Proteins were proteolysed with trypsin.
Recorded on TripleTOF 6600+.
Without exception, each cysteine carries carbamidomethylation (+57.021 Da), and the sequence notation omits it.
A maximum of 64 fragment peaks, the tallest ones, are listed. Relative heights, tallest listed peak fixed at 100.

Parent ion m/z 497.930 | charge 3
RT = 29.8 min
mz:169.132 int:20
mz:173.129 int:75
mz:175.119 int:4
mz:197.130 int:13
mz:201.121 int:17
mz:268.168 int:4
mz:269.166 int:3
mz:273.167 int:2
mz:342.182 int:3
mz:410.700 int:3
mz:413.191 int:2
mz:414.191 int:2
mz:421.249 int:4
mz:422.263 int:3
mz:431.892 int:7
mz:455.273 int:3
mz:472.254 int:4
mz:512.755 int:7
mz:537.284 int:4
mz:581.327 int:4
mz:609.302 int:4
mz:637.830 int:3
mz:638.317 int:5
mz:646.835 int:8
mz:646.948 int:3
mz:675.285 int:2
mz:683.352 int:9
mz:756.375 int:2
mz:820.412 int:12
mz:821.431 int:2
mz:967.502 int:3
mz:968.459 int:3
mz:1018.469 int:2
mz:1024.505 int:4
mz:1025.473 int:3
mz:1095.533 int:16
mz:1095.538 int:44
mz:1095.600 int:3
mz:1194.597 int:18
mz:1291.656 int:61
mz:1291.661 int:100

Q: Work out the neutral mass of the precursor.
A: 1490.768 Da. Working: subtract the proton mass 1.00728 from the m/z, then multiply by 3.

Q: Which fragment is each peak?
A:
y1 +R: 175.119
y5: 683.352
y5^2: 342.182
y6 +H: 820.412
y8 +GF: 1024.505
y8^2: 512.755
y9 +A: 1095.538
y10 +V: 1194.597
y11 +P: 1291.661
b2 +SL: 201.121
a2: 173.129
internal PV-CO: 169.132
internal PV: 197.130
internal PVA: 268.168
internal AGFH: 413.191
internal PVAGF: 472.254

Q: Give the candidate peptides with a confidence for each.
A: SLPVAGFHFDFVR (very strong, 99%)

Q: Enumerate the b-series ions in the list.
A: b2.